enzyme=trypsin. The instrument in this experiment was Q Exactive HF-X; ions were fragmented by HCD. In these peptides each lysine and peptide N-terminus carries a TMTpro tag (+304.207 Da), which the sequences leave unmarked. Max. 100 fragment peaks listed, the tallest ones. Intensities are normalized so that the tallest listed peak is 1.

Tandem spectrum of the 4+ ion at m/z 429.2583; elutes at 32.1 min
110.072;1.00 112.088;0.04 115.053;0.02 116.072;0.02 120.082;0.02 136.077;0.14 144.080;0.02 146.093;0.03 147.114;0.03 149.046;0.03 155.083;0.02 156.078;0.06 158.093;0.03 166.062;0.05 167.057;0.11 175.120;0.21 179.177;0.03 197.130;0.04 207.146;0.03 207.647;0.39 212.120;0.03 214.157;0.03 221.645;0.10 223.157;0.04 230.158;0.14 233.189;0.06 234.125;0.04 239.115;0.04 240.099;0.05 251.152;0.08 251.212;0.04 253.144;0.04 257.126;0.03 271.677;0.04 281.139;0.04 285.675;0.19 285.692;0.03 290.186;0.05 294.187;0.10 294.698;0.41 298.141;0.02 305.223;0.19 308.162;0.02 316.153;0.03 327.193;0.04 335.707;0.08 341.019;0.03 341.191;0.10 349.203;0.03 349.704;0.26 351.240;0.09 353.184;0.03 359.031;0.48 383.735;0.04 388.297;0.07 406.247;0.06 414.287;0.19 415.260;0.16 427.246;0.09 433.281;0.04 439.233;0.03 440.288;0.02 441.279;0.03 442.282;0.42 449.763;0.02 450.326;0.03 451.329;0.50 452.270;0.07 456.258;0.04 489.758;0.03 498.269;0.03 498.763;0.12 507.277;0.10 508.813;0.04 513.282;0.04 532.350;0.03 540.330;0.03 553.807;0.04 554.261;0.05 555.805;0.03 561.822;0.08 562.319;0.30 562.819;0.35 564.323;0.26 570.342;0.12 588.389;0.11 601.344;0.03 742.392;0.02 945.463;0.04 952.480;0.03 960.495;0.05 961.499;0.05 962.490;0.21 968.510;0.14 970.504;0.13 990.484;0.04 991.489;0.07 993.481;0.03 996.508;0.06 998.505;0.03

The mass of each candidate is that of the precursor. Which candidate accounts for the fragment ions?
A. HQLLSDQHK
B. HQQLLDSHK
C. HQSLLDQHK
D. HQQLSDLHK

D, which is HQQLSDLHK. Matches among the b and y ions: 4 for A, 8 for B, 4 for C and 11 for D.

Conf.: confident, 99%
Annotated peaks: imm H at 110.072, y1 at 451.329, b1 at 442.282, y2²⁺ at 294.698, b3²⁺ at 349.704, b2²⁺ at 285.675, a1 at 414.287, b2 at 570.342, b6-NH3²⁺ at 498.763, y2 at 588.389, b1²⁺ at 221.645, b3-NH3²⁺ at 341.191, b6²⁺ at 507.277, y3²⁺ at 351.240, y5²⁺ at 452.270, b4²⁺ at 406.247, y6²⁺ at 508.813, int(LSD) at 316.153, b6-H2O²⁺ at 498.269, b5²⁺ at 449.763